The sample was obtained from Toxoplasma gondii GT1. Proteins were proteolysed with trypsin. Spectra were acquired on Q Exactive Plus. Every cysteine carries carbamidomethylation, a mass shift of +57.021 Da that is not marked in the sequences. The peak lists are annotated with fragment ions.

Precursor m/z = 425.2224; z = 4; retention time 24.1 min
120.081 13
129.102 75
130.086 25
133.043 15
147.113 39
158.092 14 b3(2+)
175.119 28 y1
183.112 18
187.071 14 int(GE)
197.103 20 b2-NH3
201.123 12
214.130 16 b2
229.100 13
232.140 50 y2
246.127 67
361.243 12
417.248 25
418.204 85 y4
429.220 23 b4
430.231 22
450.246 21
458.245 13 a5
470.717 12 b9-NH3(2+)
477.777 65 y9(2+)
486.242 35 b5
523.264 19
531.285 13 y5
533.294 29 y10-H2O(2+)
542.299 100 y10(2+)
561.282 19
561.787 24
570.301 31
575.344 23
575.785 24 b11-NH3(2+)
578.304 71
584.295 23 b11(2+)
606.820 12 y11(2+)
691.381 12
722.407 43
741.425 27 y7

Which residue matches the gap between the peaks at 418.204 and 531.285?
It works out to 113.081, which fits leucine or isoleucine (L/I) (residue mass 113.084).

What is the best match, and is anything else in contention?
GRTNGEEGRPLLGEGR (confidence 99%)

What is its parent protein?
Rhoptry protein ROP1 (TGGT1_309590, S7W7R3), residues 434 to 449.

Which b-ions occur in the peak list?
b2, b3, b4, b5 and b11.

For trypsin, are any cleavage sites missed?
1: after R2.

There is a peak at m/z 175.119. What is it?
m/z 175.119 corresponds to y1, i.e. the last residue (R), charge 1+.